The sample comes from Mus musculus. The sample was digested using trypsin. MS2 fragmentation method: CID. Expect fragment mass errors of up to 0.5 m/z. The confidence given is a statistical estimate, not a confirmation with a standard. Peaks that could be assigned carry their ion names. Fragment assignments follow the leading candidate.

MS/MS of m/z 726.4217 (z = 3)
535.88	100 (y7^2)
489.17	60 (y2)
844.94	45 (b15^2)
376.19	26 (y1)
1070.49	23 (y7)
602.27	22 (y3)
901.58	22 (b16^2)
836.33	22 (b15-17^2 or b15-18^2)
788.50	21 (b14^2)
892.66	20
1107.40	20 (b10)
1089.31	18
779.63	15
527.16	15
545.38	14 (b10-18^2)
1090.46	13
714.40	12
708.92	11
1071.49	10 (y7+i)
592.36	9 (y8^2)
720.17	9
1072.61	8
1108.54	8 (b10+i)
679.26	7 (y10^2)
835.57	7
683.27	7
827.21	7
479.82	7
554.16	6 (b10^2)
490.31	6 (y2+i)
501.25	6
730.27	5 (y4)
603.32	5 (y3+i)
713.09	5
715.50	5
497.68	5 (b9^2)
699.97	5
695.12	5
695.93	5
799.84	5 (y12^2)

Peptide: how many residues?
Number of residues: 17.

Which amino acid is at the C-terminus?
K = lysine.

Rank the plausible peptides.
1. QSHLLLQSSLPDQQLLK(tmt)	0.99

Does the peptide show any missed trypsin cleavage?
None were missed.